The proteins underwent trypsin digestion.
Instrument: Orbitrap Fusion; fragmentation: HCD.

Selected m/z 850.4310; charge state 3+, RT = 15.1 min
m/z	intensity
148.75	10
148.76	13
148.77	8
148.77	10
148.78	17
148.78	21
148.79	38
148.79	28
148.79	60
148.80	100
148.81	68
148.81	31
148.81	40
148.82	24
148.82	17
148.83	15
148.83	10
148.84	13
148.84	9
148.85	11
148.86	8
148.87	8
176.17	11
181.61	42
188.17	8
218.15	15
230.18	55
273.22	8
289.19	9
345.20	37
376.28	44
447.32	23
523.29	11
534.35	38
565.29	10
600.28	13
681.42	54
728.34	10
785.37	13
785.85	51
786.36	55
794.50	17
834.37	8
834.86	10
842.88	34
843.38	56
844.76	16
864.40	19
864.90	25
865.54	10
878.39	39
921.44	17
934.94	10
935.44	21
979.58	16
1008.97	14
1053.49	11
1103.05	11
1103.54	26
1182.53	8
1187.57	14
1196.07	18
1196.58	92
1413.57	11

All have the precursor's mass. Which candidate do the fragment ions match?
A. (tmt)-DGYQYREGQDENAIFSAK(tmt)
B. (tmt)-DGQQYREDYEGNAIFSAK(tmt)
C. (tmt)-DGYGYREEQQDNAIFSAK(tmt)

Best fit: C
Matched b and y fragment ions: 14 for A, 13 for B and 17 for C.

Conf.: near certain
Annotated peaks:
b1 345.20
y1 376.28
y2 447.32
y3 534.35
b3 565.29
b8 2+ 600.28
y4 681.42
b10 2+ 728.34
b5 785.37
b11 2+ 785.85
b11 2+ isotope 786.36
y5 794.50
b12-NH3 2+ 834.37
b12-NH3 2+ isotope 834.86
b12 2+ 842.88
b12 2+ isotope 843.38
p-NH3 3+ 844.76
y6 865.54
b13 2+ 878.39
b14 2+ 934.94
b14 2+ isotope 935.44
y7 979.58
b7-NH3 1053.49
y17 2+ 1103.05
y17 2+ isotope 1103.54
b8-NH3 1182.53